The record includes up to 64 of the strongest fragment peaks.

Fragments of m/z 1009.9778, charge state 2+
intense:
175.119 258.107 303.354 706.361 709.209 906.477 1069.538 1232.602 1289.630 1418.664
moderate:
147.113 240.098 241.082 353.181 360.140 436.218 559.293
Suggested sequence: EQLTEEGYYSIFGQAGAR
Assignment confidence: 99%
Close rivals: none
Modified residues: none
Monoisotopic mass: 2017.9381 Da
Explained intensity: 85%
Backbone bonds with an ion: 9 of 17
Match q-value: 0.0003
Protein match: Aconitate hydratase B (acnB, B9L6J0)
Order not shown by the fragments: E1-Q2, L3-E5, S10-I11, G13-A17
Peaks accounted for: 175.119 [y1] | 559.293 [y6] | 706.361 [y7] | 906.477 [y9] | 1069.538 [y10] | 1232.602 [y11] | 1289.630 [y12] | 1418.664 [y13] | 258.107 [b2] | 240.098 [b2-H2O] | 241.082 [b2-NH3] | 353.181 [b3-H2O] | 360.140 [int TEE]

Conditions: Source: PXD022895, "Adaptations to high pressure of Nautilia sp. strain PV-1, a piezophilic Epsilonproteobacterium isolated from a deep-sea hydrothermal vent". The origin of the sample is Nautilia sp. PV-1. Sample conditions: strain: PV-1; material: cells; genome: NZ_CP026530. Proteins were digested with trypsin. The data come from Q Exactive HF.